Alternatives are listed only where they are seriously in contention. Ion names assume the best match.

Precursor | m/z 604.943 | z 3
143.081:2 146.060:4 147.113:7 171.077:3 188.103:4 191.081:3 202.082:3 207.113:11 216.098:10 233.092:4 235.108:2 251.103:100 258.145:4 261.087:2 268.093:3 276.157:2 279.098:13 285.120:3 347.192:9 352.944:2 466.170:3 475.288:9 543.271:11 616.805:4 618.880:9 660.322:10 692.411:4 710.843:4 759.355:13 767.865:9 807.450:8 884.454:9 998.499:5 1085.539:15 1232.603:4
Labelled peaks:
ion	m/z
a2	251.103
y10	1085.539
b2	279.098
y14-NH3++	759.355
internal SF-CO	207.113
y10++	543.271
internal NT	216.098
y12++	660.322
y14++	767.865
y3	347.192
y8	884.454
y4	475.288
y1	147.113
y9	998.499
y13++	710.843
internal NT-CO	188.103
y11	1232.603
y11++	616.805
y2-H2O	258.145
internal SN	202.082
b2-H2O	261.087
y2	276.157
internal SF	235.108
Candidates, best first:
* DYNTSFSNSNAHKAEK	0.99
Modified residues: none
Molecular formula: C76H113N23O29
Protein: Semaphorin-6D (Sema6d, Q76KF0)
Protein positions: 836-851
Protein's organism: Mus musculus
Residues the ladder does not order: D1-Y2, S9-H12

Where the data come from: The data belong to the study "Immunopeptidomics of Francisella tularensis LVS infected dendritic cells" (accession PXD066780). The analysis was done without digesting the sample with a protease. Data acquired on Q Exactive.